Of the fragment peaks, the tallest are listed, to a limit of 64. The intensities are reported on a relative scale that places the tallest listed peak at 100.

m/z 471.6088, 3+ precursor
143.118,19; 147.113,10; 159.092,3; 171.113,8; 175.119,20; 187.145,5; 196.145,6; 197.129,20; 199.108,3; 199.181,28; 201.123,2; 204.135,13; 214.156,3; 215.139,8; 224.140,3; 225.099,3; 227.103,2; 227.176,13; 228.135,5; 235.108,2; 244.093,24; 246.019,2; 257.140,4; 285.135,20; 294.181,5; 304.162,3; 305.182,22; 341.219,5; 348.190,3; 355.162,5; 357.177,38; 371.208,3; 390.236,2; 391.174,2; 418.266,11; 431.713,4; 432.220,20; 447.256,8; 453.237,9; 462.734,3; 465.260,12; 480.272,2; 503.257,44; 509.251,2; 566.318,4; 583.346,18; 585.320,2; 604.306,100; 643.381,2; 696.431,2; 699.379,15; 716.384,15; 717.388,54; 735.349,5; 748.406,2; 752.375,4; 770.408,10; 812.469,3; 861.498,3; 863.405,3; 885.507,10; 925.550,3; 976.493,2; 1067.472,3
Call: IINELILTAQER [0.99]
Mods: none
Elemental formula: C62H109N17O20
Theoretical neutral mass: 1411.8035 Da
Intensity explained: 64%
Backbone bonds with an ion: 9 of 11
From protein: Far upstream element (FUSE) binding protein 3 (Fubp3, Q3TIX6)
Protein positions: 316-327
Protein's organism: Mus musculus
Measured neutral mass: 1411.805 Da
Ion assignments: [(175.119, "y1"), (187.145, "internal-LT-CO"), (197.129, "internal-LT-H2O"), (199.181, "a2"), (215.139, "internal-LT"), (227.176, "b2"), (228.135, "internal-IN"), (244.093, "internal-NE"), (304.162, "y2"), (341.219, "b3"), (357.177, "internal-INE"), (432.220, "y3"), (453.237, "b4-NH3"), (503.257, "y4"), (566.318, "b5-NH3"), (583.346, "b5"), (604.306, "y5"), (696.431, "b6"), (699.379, "y6-H2O"), (717.388, "y6"), (812.469, "y7-H2O"), (925.550, "y8-H2O")]

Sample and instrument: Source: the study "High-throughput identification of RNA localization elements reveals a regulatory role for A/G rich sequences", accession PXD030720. In terms of species, the sample is from Mus musculus. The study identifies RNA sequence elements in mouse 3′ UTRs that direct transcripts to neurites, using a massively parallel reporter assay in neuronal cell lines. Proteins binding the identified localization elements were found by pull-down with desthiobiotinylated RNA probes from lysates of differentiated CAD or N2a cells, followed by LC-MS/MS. Sample conditions: material: RNA pull-down eluate from differentiated neuronal cell lysate; extract: desthiobiotinylated RNA affinity purification. Digestion of the proteins employed trypsin. Measurements were performed with Q Exactive HF as the instrument. Charge deconvolution was applied to those fragments whose charge was readable.